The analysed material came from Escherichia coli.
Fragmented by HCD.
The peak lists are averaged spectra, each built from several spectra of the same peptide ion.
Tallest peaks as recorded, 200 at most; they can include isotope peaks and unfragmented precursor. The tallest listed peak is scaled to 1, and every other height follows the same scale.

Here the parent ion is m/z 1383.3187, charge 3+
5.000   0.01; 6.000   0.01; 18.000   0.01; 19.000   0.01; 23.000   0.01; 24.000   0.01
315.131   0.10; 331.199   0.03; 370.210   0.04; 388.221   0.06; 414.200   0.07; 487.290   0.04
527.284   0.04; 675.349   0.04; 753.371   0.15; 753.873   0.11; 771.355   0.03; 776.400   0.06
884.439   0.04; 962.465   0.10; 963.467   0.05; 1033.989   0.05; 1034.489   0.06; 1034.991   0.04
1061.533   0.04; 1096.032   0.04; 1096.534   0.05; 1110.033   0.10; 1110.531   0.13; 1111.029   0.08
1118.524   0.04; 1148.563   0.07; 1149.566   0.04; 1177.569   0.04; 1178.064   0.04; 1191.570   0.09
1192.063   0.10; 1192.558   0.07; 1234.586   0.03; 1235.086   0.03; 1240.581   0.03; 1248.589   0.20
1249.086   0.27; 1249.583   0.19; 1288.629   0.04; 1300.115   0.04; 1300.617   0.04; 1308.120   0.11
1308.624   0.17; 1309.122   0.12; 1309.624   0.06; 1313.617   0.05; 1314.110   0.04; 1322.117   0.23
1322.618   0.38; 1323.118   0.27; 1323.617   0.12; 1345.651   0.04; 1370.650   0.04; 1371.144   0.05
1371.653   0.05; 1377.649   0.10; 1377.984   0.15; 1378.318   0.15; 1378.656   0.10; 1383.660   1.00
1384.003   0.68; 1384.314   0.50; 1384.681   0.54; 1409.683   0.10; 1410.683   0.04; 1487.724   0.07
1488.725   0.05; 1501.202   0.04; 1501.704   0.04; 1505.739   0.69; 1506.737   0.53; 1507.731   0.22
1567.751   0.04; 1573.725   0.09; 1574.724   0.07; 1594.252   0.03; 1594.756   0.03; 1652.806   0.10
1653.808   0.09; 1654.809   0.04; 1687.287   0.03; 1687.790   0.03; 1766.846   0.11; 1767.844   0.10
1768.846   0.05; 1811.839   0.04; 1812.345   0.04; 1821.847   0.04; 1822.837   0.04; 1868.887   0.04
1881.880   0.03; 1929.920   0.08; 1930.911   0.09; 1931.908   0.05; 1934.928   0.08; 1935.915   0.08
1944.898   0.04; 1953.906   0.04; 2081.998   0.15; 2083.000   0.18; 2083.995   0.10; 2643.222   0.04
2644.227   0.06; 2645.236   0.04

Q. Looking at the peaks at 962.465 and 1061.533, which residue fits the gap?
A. For a gap of 99.068, the match is valine (V), with residue mass 99.068.

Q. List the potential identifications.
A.
1) DAQVLDELMGERTDTFLFHYNFPPYSVGETGMVGSPK	99%

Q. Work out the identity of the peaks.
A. 315.131: b3 | 331.199: y3 | 370.210: y4-H2O | 388.221: y4 | 414.200: b4 | 487.290: y5 | 527.284: b5 | 675.349: y7 | 753.371: y15^2 | 753.873: y15^2 iso1 | 771.355: b7 | 776.400: y8 | 884.439: b8 | 962.465: y10 | 963.467: y10 iso1 | 1033.989: y19^2 | 1034.489: y19^2 iso1 | 1034.991: y19^2 iso2 | 1061.533: y11 | 1110.033: b19^2 | 1110.531: b19^2 iso1 | 1111.029: b19^2 iso2 | 1148.563: y12 | 1149.566: y12 iso1 | 1191.570: b20^2 | 1192.063: b20^2 iso1 | 1192.558: b20^2 iso2 | 1248.589: b21^2 | 1249.086: b21^2 iso1 | 1249.583: b21^2 iso2 | 1313.617: b22-NH3^2 | 1314.110: b22-NH3^2 iso1 | 1322.117: b22^2 | 1322.618: b22^2 iso1 | 1323.118: b22^2 iso2 | 1323.617: b22^2 iso3 | 1345.651: y24^2 | 1370.650: b23^2 | 1371.144: b23^2 iso1 | 1371.653: b23^2 iso2 | 1377.649: precursor-NH3^3 | 1377.984: precursor-NH3^3 iso1 | 1378.318: precursor-NH3^3 iso2 | 1378.656: precursor-NH3^3 iso3 | 1487.724: y15-H2O | 1488.725: y15-H2O iso1 | 1505.739: y15 | 1506.737: y15 iso1 | 1507.731: y15 iso2 | 1573.725: b14 | 1574.724: b14 iso1 | 1652.806: y16 | 1653.808: y16 iso1 | 1654.809: y16 iso2 | 1766.846: y17 | 1767.844: y17 iso1 | 1768.846: y17 iso2 | 1821.847: b16 | 1822.837: b16 iso1 | 1929.920: y18 | 1930.911: y18 iso1 | 1931.908: y18 iso2 | 1934.928: b17 | 1935.915: b17 iso1 | 2081.998: b18 | 2083.000: b18 iso1 | 2083.995: b18 iso2 | 2643.222: b22 | 2644.227: b22 iso1 | 2645.236: b22 iso2

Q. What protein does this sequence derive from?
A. Polyribonucleotide nucleotidyltransferase (pnp, P05055), residues 361 to 397.

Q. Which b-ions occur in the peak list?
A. b3, b4, b5, b7, b8, b14, b16, b17, b18, b19, b20, b21, b22 and b23.